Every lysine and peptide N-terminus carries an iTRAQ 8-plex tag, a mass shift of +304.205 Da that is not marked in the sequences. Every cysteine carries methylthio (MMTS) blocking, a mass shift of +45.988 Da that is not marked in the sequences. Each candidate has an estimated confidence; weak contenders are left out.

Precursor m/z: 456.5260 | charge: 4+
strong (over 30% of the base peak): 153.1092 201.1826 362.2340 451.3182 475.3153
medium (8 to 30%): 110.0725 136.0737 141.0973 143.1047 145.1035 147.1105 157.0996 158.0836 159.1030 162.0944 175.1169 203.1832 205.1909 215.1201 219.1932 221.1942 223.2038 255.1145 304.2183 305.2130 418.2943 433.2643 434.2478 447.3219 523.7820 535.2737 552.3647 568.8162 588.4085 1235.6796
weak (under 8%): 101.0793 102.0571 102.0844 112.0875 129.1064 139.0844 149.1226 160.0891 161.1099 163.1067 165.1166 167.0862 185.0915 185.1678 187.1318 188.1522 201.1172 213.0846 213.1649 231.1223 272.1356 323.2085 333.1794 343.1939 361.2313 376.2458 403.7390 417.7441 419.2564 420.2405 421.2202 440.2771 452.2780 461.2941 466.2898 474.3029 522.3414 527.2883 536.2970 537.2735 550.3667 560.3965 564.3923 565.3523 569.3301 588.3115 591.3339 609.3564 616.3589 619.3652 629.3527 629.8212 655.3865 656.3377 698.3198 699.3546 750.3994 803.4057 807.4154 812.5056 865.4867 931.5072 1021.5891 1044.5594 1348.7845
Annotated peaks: 451.3182 y1; 552.3647 y2; 865.4867 y5; 1021.5891 y6; 568.8162 y7++; 1235.6796 y8; 1348.7845 y9; 362.2340 b1; 475.3153 b2; 588.4085 b3; 447.3219 a2; 560.3965 a3; 452.2780 parent-NH3++++; 112.0875 R-NH3 immonium; 305.2130 intact tag
Matches:
1. GLLVDRPSETK | very high, 99%
Modified residues: only the fixed ones
Molecular formula: C66[13C]14H139N21[15N]2O24
Calculated mass: 1822.0774 Da
Precursor mass error: -1.4 ppm
Backbone bonds with an ion: 8 of 10
Protein match: Apoptotic chromatin condensation inducer in the nucleus (ACIN1, Q9UKV3)
Residues: 1097-1107
Observed mass: 1822.075 Da
Residues whose order the peaks leave open: P7-E9

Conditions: Source organism: Homo sapiens. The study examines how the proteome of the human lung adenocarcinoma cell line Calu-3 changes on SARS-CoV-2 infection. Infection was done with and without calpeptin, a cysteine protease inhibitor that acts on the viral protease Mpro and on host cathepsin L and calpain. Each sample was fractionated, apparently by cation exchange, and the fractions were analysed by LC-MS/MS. The digest was prepared with trypsin. The experiment used TripleTOF 5600 as its mass spectrometer.